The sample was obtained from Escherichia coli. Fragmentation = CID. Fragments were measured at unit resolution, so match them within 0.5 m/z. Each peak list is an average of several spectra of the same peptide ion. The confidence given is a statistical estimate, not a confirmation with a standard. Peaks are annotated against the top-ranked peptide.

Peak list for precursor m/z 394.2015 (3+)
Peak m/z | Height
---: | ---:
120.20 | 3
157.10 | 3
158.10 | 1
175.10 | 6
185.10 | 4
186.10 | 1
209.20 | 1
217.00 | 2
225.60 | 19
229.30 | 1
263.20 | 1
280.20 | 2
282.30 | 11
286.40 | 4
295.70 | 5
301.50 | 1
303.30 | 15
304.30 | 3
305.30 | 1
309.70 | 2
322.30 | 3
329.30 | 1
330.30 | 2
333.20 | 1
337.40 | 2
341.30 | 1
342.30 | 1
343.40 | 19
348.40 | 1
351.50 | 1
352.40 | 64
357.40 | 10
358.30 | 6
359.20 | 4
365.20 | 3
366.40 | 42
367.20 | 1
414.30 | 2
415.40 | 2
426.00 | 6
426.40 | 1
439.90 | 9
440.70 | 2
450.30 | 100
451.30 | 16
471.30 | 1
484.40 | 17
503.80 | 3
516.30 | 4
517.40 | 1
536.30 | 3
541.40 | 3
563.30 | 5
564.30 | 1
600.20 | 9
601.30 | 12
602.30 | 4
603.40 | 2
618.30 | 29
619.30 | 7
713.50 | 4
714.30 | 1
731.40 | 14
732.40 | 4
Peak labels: immonium F 120.20; y1-H2O 157.10; y1 175.10; y3(2+) 225.60; y4(2+) 282.30; y2 303.30; b5(2+) 309.70; b6-H2O(2+) 357.40; b6(2+) 366.40; b7(2+) 439.90; y3 450.30; y3+i 451.30; b8(2+) 503.80; y4 563.30; y4+i 564.30; b5-H2O 600.20; b5 618.30; b5+i 619.30; b6 731.40; b6+i 732.40
ID: EHFGFIFQR
Est. probability: 0.99
Elemental formula: C57H77N15O13 | Calculated monoisotopic mass: 1179.5825 Da | Matched intensity: 60% | From protein: Macrolide export ATP-binding/permease protein MacB (macB, P75831) | Order not fixed by the main ion series: E1-F5